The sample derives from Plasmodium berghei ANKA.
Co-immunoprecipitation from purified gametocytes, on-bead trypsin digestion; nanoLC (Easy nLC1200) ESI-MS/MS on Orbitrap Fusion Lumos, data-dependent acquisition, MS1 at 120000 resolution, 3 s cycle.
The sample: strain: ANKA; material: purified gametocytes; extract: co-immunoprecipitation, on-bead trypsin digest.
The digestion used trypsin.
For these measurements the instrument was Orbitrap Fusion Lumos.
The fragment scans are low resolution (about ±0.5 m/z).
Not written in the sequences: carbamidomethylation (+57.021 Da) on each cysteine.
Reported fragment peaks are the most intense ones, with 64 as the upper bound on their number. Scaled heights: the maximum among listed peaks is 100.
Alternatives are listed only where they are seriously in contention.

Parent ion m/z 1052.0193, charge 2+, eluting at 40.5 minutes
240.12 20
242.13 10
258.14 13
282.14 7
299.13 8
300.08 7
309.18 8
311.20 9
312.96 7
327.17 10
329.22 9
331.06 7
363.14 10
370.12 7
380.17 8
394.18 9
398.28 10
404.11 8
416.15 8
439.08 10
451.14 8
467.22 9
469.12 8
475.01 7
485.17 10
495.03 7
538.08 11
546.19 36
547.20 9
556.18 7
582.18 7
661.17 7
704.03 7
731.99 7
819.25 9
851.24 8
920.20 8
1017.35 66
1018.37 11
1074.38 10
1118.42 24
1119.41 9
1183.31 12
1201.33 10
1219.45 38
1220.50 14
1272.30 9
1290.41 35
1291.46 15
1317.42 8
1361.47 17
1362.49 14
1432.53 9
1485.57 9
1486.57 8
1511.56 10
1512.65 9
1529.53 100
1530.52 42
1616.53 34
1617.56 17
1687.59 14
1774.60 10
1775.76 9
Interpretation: GVTASASPAAATTPTSADAATQR
Estimated probability: 99%
Modifications: none | Chemical formula: C85H143N27O35 | Monoisotopic mass: 2102.0240 Da | Precursor mass error: +0.0 ppm | Source protein: Merozoite surface protein 1 (PBANKA_0831000, A0A509ALB2) | Location: 1338-1360 | Observed mass: 2102.024 Da | Residues the ladder does not order: G1-T3, T21-R23
Ions assigned:
mz,ion
1529.53,y16
1017.35,y10
1530.52,y16+i
1219.45,y12
546.19,y5
1290.41,y13
1616.53,y17
1118.42,y11
240.12,b3-H2O
1617.56,y17+i
1361.47,y14
1291.46,y13+i
1220.50,y12+i
1687.59,y18
1362.49,y14+i
258.14,b3
1183.31,b14
1018.37,y10+i
1511.56,y16-H2O
1201.33,y12-H2O
1774.60,y19
329.22,b4
1119.41,y11+i
1432.53,y15
819.25,y8
1512.65,y16-H2O+i
1775.76,y19+i
547.20,y5+i
920.20,y9
469.12,b6-H2O
416.15,b5
404.11,y3
475.01,y4
556.18,b7-H2O
661.17,y6
731.99,y7